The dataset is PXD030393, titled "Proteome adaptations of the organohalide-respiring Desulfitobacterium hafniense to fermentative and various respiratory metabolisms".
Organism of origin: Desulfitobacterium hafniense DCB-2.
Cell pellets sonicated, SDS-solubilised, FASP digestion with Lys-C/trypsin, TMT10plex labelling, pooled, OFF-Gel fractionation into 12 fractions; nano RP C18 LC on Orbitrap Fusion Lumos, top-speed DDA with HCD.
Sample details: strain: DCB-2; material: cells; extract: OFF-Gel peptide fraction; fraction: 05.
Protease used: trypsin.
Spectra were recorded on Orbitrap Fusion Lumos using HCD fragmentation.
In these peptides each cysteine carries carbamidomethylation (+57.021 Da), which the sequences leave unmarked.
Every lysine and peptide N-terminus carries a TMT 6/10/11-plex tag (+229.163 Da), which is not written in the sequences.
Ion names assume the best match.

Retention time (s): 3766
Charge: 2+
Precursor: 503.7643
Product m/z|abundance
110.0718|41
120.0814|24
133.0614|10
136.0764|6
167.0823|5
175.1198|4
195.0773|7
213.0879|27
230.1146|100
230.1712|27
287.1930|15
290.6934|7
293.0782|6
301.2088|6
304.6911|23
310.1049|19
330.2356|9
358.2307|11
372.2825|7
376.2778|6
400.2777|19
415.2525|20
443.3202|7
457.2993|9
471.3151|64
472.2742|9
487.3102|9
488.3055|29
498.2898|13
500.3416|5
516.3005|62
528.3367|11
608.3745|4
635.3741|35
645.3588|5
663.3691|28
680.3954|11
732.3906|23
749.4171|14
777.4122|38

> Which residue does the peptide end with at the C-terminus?
N = asparagine.

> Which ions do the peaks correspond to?
y1 133.0614, y2 230.1146, b1 287.1930, b2 358.2307, b3 415.2525, b4 516.3005, b5 663.3691, b6 777.4122, y2-NH3 213.0879, b4-H2O 498.2898, b5-H2O 645.3588, a2 330.2356, a4 488.3055, a5 635.3741, a6 749.4171, imm. F 120.0814, whole tag 230.1712

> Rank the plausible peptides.
GAGTFNPN [99%]